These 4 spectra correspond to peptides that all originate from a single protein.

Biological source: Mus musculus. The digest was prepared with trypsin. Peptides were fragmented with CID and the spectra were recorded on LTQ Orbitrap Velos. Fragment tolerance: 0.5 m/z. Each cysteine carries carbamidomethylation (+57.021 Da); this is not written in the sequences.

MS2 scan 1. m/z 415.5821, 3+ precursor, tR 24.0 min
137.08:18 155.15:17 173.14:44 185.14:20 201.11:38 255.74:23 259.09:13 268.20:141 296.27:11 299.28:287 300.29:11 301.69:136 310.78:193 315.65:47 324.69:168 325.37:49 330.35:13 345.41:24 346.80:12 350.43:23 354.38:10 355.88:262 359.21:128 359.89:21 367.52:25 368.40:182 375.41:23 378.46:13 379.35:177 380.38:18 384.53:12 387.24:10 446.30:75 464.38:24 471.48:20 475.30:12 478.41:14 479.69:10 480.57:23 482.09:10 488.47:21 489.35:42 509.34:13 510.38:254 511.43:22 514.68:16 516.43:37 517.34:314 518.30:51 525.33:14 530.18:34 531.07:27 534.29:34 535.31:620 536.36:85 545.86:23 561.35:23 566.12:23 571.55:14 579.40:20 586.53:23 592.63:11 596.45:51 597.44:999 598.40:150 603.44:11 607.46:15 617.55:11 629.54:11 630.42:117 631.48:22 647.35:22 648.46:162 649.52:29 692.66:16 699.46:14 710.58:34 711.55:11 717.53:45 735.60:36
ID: ER[+10.0083]PAAISIEIK[+8.0142] - 99%
Fragment assignments: y4 (510.38) | y4^2+ (255.74) | y5 (597.44) | y5^2+ (299.28) | y6 (710.58) | y6^2+ (355.88) | b4 (464.38) | b5 (535.31) | b6 (648.46) | b6^2+ (324.69) | b7^2+ (368.40) | b9^2+ (489.35) | b10^2+ (545.86) | y3-H2O (379.35) | b4-H2O (446.30) | b5-H2O (517.34) | b6-H2O (630.42) | b7-H2O^2+ (359.21) | y3-H2O 13C (380.38) | y4 13C (511.43) | b5 13C (536.36) | y5 13C (598.40) | b6-H2O 13C (631.48) | b6 13C (649.52) | y6 13C (711.55)

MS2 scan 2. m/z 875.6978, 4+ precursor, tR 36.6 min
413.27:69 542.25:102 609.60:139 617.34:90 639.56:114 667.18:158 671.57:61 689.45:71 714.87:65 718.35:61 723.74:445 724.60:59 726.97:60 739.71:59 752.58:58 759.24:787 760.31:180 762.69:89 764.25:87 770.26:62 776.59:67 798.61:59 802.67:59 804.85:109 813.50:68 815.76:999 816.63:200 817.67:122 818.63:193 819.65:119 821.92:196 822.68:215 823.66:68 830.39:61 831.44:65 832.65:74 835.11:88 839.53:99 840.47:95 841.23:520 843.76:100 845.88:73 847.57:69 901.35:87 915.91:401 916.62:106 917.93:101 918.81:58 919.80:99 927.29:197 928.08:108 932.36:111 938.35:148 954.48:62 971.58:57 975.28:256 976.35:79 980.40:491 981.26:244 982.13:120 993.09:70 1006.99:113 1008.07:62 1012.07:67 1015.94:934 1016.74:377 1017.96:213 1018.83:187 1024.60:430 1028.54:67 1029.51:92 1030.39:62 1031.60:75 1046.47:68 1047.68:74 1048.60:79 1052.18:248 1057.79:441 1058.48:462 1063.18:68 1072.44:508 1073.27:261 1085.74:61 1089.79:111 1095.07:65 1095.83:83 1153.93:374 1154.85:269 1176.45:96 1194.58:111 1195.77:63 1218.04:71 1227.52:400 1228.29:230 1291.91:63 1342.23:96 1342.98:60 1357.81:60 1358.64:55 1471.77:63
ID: DTLTEEETQFYIAETVLAIDSIHQLGFIHR[+10.0083] - 99%
Fragment assignments: y5 (639.56) | y6 (752.58) | y10^2+ (609.60) | y12^2+ (723.74) | y13^2+ (759.24) | y14^2+ (815.76) | y16^2+ (915.91) | y17^2+ (980.40) | y18^2+ (1015.94) | y19^2+ (1072.44) | y20^2+ (1153.93) | y21^2+ (1227.52) | y27^3+ (1057.79) | b6 (689.45) | b10 (1194.58) | b4-H2O (413.27) | b5-H2O (542.25) | b8-H2O (901.35) | b9-H2O (1029.51) | y21^3+ or b7 (818.63) | b10-H2O or b21-H2O^2+ (1176.45) | b10 13C (1195.77)

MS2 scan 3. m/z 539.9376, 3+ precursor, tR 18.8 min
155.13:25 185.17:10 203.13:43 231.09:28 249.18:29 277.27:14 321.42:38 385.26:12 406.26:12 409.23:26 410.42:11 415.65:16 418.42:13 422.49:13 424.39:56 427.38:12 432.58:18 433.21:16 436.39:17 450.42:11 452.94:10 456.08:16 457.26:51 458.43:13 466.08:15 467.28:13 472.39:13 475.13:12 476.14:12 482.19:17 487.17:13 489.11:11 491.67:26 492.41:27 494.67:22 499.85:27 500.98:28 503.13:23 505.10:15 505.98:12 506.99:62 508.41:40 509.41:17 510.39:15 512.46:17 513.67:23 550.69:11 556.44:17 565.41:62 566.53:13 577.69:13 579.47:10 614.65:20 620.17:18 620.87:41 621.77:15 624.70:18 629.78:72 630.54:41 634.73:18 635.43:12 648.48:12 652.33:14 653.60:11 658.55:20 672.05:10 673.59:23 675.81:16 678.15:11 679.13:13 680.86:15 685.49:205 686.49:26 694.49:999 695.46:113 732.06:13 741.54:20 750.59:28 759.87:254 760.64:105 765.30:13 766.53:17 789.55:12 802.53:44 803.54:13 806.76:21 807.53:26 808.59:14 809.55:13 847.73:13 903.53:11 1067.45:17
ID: VMEEEGLK[+8.0142]DEEK[+8.0142]R[+10.0083] - 99%
Fragment assignments: y2 (321.42) | y5 (694.49) | y8^2+ (500.98) | y9^2+ (565.41) | y12^2+ (759.87) | b2 (231.09) | y11-H2O^2+ (685.49) | y5 13C (695.46)

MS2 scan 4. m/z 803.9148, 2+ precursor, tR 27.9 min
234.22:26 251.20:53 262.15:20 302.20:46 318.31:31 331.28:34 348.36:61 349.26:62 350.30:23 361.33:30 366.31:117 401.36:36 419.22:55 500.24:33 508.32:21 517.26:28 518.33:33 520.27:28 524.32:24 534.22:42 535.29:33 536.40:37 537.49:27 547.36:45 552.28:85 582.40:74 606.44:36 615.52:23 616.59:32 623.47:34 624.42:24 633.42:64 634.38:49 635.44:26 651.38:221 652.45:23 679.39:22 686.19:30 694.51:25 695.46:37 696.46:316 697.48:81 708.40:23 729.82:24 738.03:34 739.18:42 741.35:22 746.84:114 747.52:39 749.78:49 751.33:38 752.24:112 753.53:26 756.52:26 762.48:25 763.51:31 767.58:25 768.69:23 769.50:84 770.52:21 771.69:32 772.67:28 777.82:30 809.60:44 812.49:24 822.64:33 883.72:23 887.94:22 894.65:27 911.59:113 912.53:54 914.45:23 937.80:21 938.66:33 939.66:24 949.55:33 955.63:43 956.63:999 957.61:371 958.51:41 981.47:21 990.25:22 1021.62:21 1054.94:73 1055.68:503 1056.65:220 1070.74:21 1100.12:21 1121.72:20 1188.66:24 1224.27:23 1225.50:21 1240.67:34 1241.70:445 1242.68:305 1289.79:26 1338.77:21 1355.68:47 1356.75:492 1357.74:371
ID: NK[+8.0142]DWVFINYTYK[+8.0142] - 99%
Fragment assignments: y2 (318.31) | y4 (582.40) | y5 (696.46) | y6 (809.60) | y7 (956.63) | y8 (1055.68) | y9 (1241.70) | y10 (1356.75) | y11^2+ (746.84) | b2 (251.20) | b3 (366.31) | b4 (552.28) | b5 (651.38) | b7 (911.59) | b9 (1188.66) | b10 (1289.79) | y3-H2O (401.36) | y7-H2O (938.66) | y10-H2O (1338.77) | b2-NH3 (234.22) | b3-H2O (348.36) | b3-NH3 (349.26) | b5-H2O (633.42) | a4 (524.32) | a5 (623.47) | b5 13C (652.45) | y5 13C (697.48) | b7 13C (912.53) | y7-H2O 13C (939.66) | y7 13C (957.61) | y8 13C (1056.65) | y9 13C (1242.68) | y10 13C (1357.74)

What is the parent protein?
Serine/threonine-protein kinase 38 (Stk38, Q91VJ4).

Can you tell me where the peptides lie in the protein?
VMEEEGLKDEEKR (51-63), DTLTEEETQFYIAETVLAIDSIHQLGFIHR (182-211), ERPAAISIEIK (392-402), NKDWVFINYTYK (435-446).

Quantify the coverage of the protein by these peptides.
Sequence coverage: 66/465 residues, 14%.